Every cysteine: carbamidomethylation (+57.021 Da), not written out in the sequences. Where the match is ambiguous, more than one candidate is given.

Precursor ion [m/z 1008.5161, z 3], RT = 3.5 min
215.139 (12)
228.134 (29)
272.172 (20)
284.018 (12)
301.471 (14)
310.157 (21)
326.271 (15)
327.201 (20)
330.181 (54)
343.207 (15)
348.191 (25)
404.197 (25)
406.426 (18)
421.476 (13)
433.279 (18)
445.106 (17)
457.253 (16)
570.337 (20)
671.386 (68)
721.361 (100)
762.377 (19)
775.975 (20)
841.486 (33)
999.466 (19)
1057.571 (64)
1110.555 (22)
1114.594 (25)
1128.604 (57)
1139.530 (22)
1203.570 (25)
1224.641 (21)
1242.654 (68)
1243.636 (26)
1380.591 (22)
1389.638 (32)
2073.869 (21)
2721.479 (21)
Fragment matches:
* 215.139 = int. TL
* 228.134 = int. NI
* 272.172 = y2
* 330.181 = b3-H2O
* 343.207 = y3
* 348.191 = b3
* 457.253 = y4
* 570.337 = y5
* 671.386 = y6
* 841.486 = y8
* 1057.571 = y10
* 1128.604 = y11
* 1139.530 = b10
* 1224.641 = y12-H2O
* 1242.654 = y12
Suggested sequence: LSFISQDFSNISLDTLNATN[+0.9840]GLTLNAPR
Chance of being right: 0.85
Lower-ranked matches: nothing close
Mods: deamidation on N20
Error: +0.6 ppm
Bonds covered: 11 of 27
Neutral mass: 3022.526 Da

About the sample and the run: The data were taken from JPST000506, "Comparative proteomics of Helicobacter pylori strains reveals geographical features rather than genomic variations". Sample details: organism: Helicobacter pylori. The sample was digested using trypsin.